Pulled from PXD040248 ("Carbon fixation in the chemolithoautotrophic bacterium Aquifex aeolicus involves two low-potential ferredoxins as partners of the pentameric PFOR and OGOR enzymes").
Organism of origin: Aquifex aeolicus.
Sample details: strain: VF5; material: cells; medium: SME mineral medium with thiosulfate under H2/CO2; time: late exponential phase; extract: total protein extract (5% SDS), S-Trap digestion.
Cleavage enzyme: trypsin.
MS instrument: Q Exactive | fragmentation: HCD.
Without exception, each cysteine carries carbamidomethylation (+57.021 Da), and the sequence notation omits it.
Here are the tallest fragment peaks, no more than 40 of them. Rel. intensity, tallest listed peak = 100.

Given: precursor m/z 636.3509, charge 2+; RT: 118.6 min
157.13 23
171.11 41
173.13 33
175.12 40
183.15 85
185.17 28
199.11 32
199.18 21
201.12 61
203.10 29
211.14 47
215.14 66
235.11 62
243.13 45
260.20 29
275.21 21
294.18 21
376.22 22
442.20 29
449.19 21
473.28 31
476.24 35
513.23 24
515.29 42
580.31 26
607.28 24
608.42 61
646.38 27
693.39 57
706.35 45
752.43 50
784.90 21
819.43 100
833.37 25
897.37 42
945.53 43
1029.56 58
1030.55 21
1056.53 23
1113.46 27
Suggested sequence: LEPILVMAEEK
Conf.: confident
Modified residues: none; Molecular formula: C57H98N12O18S; Calculated mass: 1270.6843 Da; Mass error: +2.3 ppm; Bond coverage: 5 of 10; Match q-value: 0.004; Protein's organism: Aquifex aeolicus; Residues whose order the peaks leave open: L1-E2, P3-I4, A8-K11
Fragment assignments: a2 215.14 | b2 243.13 | y4 476.24 | y9²⁺ 515.29 | y5 607.28 | y6 706.35 | y7 819.43 | y9 1029.56